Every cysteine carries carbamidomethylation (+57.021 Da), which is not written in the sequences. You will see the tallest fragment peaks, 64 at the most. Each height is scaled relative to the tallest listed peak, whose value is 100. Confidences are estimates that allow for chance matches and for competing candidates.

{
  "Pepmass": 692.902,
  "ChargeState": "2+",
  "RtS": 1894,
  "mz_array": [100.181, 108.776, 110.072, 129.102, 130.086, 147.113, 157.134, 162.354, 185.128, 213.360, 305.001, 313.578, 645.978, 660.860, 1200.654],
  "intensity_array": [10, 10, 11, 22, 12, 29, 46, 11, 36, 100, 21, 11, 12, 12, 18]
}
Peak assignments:
y1	147.11
y11	1200.65
b2	185.13
y1-H2O	129.10
y1-NH3	130.09
a2	157.13
Sequence: AIATEIGRPVMVK (60%)

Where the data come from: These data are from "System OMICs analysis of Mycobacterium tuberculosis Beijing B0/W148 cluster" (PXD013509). The analysed material came from Mycobacterium tuberculosis. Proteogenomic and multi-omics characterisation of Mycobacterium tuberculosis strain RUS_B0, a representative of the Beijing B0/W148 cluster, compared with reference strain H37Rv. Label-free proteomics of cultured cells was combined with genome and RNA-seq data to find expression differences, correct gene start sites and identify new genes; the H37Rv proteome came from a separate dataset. The sample: material: cells; medium: Middlebrook 7H9 with OADC; extract: whole-cell lysate, in-gel trypsin digest. Digest: trypsin. MS/MS acquired on Q Exactive.